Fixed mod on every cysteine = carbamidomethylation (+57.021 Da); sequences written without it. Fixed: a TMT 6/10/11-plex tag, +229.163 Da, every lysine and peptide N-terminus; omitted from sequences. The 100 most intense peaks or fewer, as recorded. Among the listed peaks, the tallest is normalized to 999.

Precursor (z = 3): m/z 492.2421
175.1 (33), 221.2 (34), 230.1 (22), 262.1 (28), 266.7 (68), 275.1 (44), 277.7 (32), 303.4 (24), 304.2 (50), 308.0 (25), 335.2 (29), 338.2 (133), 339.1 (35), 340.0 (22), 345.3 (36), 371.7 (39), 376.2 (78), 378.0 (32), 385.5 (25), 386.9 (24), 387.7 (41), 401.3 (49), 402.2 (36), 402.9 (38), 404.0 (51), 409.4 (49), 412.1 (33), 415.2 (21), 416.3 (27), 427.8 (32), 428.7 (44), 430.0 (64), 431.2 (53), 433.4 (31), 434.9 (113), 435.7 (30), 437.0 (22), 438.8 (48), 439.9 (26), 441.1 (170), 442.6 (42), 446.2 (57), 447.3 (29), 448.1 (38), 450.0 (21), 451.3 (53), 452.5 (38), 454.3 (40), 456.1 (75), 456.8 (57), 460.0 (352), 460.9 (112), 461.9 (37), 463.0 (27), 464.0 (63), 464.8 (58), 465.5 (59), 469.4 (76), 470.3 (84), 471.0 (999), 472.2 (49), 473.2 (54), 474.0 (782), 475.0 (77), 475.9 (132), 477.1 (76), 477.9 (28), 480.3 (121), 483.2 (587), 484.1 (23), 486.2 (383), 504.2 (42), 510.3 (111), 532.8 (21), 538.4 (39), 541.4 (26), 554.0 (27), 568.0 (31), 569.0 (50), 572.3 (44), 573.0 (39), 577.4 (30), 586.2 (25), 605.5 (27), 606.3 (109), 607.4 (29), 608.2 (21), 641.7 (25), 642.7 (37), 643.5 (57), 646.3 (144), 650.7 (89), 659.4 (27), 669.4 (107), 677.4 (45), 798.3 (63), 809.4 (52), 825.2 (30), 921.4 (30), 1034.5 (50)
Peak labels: y1 at 175.1, y2 at 304.2, y7 2+ at 434.9, y3 at 441.1, parent-H2O 3+ at 486.2, b4 at 606.3, b4 isotope at 607.4, b10 2+ at 650.7, y5 at 669.4, b5 at 677.4, y6 at 798.3, b7 at 921.4, b8 at 1034.5
Best hit: ATM(ox)GAEDIHER
Conf.: confident, 99%
Competing matches: nothing close
Modifications: oxidation on M3
Molecular formula: C57[13C]4H100N17[15N]O22S
Calculated monoisotopic mass: 1473.7085 Da
Explained intensity: 16%
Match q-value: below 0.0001
Source protein: Solute carrier organic anion transporter family member 2B1 (Slco2b1, Q9JHI3)
Position in protein: 8-18
Organism: Rattus norvegicus
Neutral mass: 1473.704 Da

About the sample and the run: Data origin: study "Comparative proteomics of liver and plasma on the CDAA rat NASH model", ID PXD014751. The sample is from Rattus norvegicus. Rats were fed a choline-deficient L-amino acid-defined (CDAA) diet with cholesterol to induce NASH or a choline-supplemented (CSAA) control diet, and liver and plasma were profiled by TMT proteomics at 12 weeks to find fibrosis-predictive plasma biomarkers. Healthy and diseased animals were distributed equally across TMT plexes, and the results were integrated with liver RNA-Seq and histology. Proteins were digested with trypsin. Spectra were acquired by CID fragmentation; the instrument was Orbitrap Fusion Lumos. Fragment masses are of low resolution, good to about 0.5 m/z.